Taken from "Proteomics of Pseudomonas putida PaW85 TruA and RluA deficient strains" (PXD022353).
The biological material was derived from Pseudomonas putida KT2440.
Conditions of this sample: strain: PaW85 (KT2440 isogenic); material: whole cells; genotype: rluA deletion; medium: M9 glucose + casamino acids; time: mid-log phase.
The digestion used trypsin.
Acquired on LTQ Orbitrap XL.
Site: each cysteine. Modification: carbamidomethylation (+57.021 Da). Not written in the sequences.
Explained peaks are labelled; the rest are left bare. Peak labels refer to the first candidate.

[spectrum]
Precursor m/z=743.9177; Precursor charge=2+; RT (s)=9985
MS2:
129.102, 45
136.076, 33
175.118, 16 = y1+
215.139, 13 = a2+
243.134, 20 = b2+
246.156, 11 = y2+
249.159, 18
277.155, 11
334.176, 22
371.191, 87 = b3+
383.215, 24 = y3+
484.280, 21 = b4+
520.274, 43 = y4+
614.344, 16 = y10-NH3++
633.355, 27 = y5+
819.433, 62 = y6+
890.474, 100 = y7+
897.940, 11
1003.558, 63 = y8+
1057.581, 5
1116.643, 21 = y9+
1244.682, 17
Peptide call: IEQLLAWLHHAR
Assignment confidence: 99%
Formula: C69H107N21O16; Monoisotopic mass: 1485.8205 Da; Bonds covered: 10 of 11; Protein: Thiamine triphosphatase (ygiF, Q88CJ4); Order not fixed by the main ion series: I1-E2